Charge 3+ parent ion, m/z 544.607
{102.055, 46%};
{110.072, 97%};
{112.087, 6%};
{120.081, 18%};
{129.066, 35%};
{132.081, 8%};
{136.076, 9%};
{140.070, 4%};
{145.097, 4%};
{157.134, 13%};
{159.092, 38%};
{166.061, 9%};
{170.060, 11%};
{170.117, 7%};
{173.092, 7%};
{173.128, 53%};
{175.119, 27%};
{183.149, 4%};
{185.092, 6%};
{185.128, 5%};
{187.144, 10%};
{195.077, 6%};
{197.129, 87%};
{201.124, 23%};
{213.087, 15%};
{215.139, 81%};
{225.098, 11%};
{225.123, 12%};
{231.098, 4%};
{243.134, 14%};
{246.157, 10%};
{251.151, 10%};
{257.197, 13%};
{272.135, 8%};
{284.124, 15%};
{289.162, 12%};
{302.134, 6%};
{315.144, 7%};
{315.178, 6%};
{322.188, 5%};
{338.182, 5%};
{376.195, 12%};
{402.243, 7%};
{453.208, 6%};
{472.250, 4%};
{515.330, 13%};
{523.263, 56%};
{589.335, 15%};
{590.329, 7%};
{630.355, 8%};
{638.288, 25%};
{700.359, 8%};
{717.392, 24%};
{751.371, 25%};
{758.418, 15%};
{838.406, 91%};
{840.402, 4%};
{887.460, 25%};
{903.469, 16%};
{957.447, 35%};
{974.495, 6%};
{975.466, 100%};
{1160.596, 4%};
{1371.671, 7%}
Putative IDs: {"EIETAIHSIDFSNR": "high, 99%"}
Formula: C70H110N20O25
Bonds covered: 9 of 13
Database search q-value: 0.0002
Protein match: M16 family peptidase (TPE_0403, S6A7Y6)
Location: 377-390
Precursor neutral mass: 1630.799 Da
Peak identities:
102.06  a1
110.07  H immonium
112.09  R-17 immonium
120.08  F immonium
145.10  int. TA-28
157.13  int. AI-28
173.09  int. TA
175.12  y1
185.13  int. AI
213.09  int. ET-18
215.14  a2
225.10  int. HS
225.12  b2-18
231.10  int. ET
243.13  b2
251.15  int. IH
272.14  y2-17
284.12  int. ETA-18
289.16  y2
302.13  int. ETA
322.19  int. AIH
338.18  int. IHS
376.20  y3
453.21  int. HSID
523.26  y4
638.29  y5
751.37  y6
838.41  y7
957.45  y8-18
975.47  y8
1371.67  y12-18
Further peaks fit a co-eluting peptide: SLEQDLLNR [z=2] - b2 201.12, y3 402.24, y4 515.33, y5 630.36, y6 758.42, y7 887.46

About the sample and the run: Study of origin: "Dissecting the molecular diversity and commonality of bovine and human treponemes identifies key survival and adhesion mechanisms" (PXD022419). Proteolysis: trypsin. The spectra were recorded on Q Exactive.